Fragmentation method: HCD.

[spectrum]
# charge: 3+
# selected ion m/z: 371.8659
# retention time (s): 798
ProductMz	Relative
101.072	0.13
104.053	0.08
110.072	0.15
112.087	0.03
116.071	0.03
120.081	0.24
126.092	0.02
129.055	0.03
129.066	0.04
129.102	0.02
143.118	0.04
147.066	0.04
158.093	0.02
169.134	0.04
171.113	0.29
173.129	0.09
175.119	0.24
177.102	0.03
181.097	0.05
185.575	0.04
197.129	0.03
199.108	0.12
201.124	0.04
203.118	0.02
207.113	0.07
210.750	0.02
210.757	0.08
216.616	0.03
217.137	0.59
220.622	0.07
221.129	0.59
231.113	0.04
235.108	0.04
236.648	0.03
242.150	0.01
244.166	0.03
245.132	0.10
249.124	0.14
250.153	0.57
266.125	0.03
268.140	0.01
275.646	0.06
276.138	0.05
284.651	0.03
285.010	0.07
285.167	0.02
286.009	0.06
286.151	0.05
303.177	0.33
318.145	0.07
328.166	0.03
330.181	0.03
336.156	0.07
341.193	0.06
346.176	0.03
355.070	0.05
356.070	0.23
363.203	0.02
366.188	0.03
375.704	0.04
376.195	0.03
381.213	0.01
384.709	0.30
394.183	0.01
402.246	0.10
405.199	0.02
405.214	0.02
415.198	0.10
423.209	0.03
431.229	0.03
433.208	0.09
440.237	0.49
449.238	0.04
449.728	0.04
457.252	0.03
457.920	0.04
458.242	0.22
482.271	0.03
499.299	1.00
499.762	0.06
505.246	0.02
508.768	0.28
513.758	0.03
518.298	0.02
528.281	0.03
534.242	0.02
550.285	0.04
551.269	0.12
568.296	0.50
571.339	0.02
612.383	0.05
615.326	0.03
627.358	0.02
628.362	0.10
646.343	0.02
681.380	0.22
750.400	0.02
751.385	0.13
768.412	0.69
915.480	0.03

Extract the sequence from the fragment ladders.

With m/z 371.8659 and charge 3+, the precursor has a neutral mass of 1112.576 Da.

Series: y; read from: C-terminus; start: water plus a proton (19.018):
y1 175.119: +156.101 = R
y2 303.177: +128.058 = Q
y3 440.237: +137.060 = H
y4 568.296: +128.059 = Q
y5 681.380: +113.084 = L/I
y6 768.412: +87.032 = S
y7 915.480: +147.068 = F
Whole peptide (MH+) minus the last y ion: 198.10 = a gap that fits P + T (order open)

The b-ion series, read from the N-terminus, with a start of 1.007 (one proton):
b2 199.108: +198.101 = a gap that fits P + T (order open)
b3 346.176: +147.068 = F
b4 433.208: +87.032 = S

What the steps support is [198.101 Da]FSLQHQR; they leave the rest open. Each L may be isoleucine.

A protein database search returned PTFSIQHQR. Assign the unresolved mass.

198.101 = PT (calculated 198.100)
Whole peptide: calculated 1112.573 Da, measured 1112.576.

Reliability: 0.99
Matched peaks: [(175.119, "y1"), (303.177, "y2"), (440.237, "y3"), (220.622, "y3++"), (568.296, "y4"), (284.651, "y4++"), (681.380, "y5"), (341.193, "y5++"), (768.412, "y6"), (384.709, "y6++"), (915.480, "y7"), (458.242, "y7++"), (508.768, "y8++"), (199.108, "b2"), (346.176, "b3"), (433.208, "b4"), (158.093, "y1-NH3"), (285.167, "y2-H2O"), (286.151, "y2-NH3"), (423.209, "y3-NH3"), (550.285, "y4-H2O"), (551.269, "y4-NH3"), (276.138, "y4-NH3++"), (750.400, "y6-H2O"), (751.385, "y6-NH3"), (375.704, "y6-H2O++"), (376.195, "y6-NH3++"), (449.238, "y7-H2O++"), (449.728, "y7-NH3++"), (499.762, "y8-H2O++"), (181.097, "b2-H2O"), (328.166, "b3-H2O"), (415.198, "b4-H2O"), (528.281, "b5-H2O"), (171.113, "a2"), (405.214, "a4"), (366.188, "parent-NH3+++"), (173.129, "internal SI-CO"), (201.124, "internal SI"), (207.113, "internal FS-CO"), (221.129, "internal TF-CO"), (231.113, "internal TF-H2O"), (235.108, "internal FS"), (242.150, "internal IQ"), (249.124, "internal TF"), (266.125, "internal QH"), (318.145, "internal TFS-H2O"), (336.156, "internal TFS"), (394.183, "internal QHQ"), (101.072, "immonium Q"), (110.072, "immonium H"), (112.087, "immonium R-NH3"), (120.081, "immonium F")]